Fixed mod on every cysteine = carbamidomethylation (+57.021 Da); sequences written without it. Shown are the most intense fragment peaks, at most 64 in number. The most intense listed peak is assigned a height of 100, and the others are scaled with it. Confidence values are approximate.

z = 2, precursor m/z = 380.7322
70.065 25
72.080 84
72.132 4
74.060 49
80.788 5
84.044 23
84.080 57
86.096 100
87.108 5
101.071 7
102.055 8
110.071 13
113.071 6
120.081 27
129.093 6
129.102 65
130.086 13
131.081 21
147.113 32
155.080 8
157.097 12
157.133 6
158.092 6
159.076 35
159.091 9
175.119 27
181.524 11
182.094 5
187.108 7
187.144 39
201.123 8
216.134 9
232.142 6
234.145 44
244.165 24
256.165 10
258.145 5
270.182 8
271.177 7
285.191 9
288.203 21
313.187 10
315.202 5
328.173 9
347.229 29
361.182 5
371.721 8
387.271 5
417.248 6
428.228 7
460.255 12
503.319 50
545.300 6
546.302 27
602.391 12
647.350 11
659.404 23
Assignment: TGVGVISK
Est. probability: 99%
Modified residues: none; Molecular formula: C33H61N9O11; Share of listed intensity explained: 62%; Observed mass: 759.450 Da; Order taken from the database: G4-V5
Ion assignments: immonium V at 72.080, a1 at 74.060, immonium K-NH3 at 84.080, immonium L/I at 86.096, y1-H2O at 129.102, y1-NH3 at 130.086, a2 at 131.081, y1 at 147.113, int. GV at 157.097, b2 at 159.076, int. IS at 201.123, y2-H2O at 216.134, y2 at 234.145, int. VGV at 256.165, b3 at 258.145, int. GVI at 270.182, int. GVGV at 313.187, y3 at 347.229, y5 at 503.319, y6 at 602.391, y7 at 659.404

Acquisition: The biological source of the sample is Toxoplasma gondii ME49. Conditions of this sample: strain: ME49; extract: in-gel tryptic digest. Digestion: trypsin. The instrument used was Orbitrap Eclipse.